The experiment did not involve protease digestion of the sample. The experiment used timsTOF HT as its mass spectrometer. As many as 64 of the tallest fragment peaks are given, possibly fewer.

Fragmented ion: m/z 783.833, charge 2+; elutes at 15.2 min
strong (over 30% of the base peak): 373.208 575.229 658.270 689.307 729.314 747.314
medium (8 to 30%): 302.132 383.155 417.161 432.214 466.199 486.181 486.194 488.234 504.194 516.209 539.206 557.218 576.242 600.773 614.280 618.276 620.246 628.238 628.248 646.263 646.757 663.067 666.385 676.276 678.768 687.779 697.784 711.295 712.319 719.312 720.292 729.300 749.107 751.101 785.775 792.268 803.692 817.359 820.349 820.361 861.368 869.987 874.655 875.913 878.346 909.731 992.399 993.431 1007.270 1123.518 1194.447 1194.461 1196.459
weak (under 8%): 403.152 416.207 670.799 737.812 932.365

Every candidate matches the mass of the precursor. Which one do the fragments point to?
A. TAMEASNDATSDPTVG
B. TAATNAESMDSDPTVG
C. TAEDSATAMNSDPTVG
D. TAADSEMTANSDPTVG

The peptide is TAEDSATAMNSDPTVG (C).

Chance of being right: 0.99
Marked peaks:
302.13 → b3
373.21 → y4
417.16 → b4
486.18 → b5-18
488.23 → y5
504.19 → b5
557.22 → b6-18
575.23 → b6
658.27 → b7-18
676.28 → b7
689.31 → y7
729.30 → b8-18
747.31 → b8
820.35 → y8
992.40 → b10
1194.46 → b12